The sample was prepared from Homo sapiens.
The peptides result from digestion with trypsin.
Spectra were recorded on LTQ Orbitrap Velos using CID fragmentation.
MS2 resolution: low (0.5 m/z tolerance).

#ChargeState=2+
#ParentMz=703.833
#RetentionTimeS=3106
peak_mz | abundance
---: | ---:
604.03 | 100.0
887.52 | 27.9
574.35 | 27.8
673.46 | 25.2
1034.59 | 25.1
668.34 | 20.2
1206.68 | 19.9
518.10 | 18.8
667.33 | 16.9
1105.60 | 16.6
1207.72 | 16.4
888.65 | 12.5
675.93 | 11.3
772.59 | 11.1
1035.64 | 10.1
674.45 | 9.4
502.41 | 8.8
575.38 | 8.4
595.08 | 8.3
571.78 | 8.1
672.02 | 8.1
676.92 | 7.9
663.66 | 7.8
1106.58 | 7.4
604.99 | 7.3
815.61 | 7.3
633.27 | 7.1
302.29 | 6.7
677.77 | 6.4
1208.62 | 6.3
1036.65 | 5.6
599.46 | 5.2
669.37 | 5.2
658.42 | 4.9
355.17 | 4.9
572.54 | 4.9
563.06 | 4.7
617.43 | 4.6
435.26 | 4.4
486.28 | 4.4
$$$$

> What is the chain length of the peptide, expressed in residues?
Length: 12 residues.

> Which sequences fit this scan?
TVTAM[Oxidation]DVVY[Phospho]ALK
Probability correct: 99%

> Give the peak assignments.
604.03: y10^2, 887.52: y7, 574.35: y4, 673.46: y5, 1034.59: y8, 1206.68: y10, 518.10: y8^2, 1105.60: y9, 1207.72: y10+i, 888.65: y7+i, 772.59: y6, 1035.64: y8+i, 674.45: y5+i, 502.41: b5-H2O, 575.38: y4+i, 595.08: y10-H2O^2, 1106.58: y9+i, 815.61: b8-H2O, 302.29: b3, 355.17: b4-H2O, 617.43: b6-H2O

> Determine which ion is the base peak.
The ion y10^2 accounts for m/z 604.03: the last 10 residues (TAMDVVYALK), charge 2+.

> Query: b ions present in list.
b3.

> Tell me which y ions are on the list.
y4, y5, y6, y7, y8, y9 and y10.

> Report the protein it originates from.
Histone H4 (H4C1, P62805), residues 81 to 92.